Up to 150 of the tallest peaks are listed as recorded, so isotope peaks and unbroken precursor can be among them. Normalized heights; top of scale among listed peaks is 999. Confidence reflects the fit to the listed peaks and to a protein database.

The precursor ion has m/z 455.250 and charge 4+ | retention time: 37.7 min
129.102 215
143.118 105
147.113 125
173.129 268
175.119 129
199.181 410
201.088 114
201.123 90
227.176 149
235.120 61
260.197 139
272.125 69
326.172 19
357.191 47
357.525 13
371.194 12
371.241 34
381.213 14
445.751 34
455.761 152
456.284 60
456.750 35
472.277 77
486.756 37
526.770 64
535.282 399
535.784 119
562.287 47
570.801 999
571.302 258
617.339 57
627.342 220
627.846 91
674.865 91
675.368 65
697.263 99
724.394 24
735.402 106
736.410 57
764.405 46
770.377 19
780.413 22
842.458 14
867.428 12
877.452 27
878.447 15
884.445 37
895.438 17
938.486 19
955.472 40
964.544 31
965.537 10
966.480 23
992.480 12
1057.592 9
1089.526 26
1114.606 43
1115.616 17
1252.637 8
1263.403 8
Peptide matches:
#1 VAAEVPHGSKQELPDLK, fairly confident, 90%
Formula: C80H132N22O26
Calculated monoisotopic mass: 1816.9683 Da
Matched intensity: 19%
Backbone bonds with an ion: 8 of 16
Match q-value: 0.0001
Observed mass: 1816.971 Da
Order not fixed by the main ion series: V1-E4, P6-H7, S9-K10, Q11-L13, P14-D15
Fragment matches: 147.113 (y1), 260.197 (y2), 472.277 (y4), 842.458 (y7), 1057.592 (y9), 1114.606 (y10), 674.865 (y12++), 724.394 (y13++), 371.194 (b4), 326.172 (b10+++), 129.102 (y1-H2O), 617.339 (y11-H2O++), 780.413 (y14-NH3++), 143.118 (a2), 675.368 (y12++ isotope), 1115.616 (y10 isotope)

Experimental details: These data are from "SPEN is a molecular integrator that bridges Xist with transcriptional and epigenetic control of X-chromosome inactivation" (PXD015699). Organism(s): Mus musculus. Conditions of this sample: material: nuclear extract; extract: GFP-trap immunoprecipitate. The protein sample was treated with trypsin for digestion. Note that the data were acquired on Q Exactive HF-X with HCD fragmentation.